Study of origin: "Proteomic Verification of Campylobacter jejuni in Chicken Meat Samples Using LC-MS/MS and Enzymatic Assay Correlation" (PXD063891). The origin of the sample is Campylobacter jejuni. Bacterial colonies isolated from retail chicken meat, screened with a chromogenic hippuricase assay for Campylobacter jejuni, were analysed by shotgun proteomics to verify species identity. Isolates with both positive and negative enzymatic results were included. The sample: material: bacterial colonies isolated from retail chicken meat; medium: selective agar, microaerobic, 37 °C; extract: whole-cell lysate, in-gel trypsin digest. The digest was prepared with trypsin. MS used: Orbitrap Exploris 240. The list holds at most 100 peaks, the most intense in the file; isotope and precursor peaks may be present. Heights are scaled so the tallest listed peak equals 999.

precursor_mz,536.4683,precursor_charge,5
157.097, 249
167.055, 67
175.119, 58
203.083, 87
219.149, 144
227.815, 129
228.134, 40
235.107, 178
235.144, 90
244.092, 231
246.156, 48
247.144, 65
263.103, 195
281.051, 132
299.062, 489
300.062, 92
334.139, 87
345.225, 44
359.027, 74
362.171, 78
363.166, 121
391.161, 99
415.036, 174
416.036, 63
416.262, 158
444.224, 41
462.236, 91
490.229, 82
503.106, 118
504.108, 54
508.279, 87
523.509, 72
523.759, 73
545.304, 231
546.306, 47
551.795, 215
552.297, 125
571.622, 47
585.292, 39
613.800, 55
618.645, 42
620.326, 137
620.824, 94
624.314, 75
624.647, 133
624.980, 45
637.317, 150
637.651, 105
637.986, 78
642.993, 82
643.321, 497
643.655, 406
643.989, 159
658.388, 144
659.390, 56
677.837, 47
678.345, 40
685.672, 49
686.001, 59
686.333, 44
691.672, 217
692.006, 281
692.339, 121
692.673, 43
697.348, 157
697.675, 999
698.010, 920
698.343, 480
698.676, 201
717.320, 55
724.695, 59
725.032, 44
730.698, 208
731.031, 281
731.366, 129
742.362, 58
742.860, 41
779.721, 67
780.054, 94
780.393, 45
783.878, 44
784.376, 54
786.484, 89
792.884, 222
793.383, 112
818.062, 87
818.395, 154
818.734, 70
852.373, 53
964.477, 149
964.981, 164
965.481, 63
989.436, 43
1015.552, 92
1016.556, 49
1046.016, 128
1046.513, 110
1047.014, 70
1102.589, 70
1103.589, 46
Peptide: VGADFVYGGTKTENHSGGDKLEAVAR
Assignment confidence: 99%
Could also be: n/a
Bond coverage: 15 of 25
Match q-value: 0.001
Stretches of unproven order: V1-G2, D4-F5, G8-N14, G17-D19
Interpreted peaks: y1 = 175.119 | y2 = 246.156 | y3 = 345.225 | y4 = 416.262 | y5 = 545.304 | y6 = 658.388 | y7 = 786.484 | y10 = 1015.552 | y10^2 = 508.279 | y11 = 1102.589 | y11^2 = 551.795 | y12^2 = 620.326 | y19^3 = 642.993 | y20^3 = 697.348 | b2 = 157.097 | b3 = 228.134 | b5 = 490.229 | y15-NH3^2 = 783.878 | a5 = 462.236 | int(GAD) = 244.092 | int(ADF) = 334.139 | int(DFV) = 362.171 | int(GADF) = 391.161 | y5+i = 546.306 | y11^2+i = 552.297 | y12^2+i = 620.824 | y6+i = 659.390 | y15-NH3^2+i = 784.376 | y10+i = 1016.556 | y11+i = 1103.589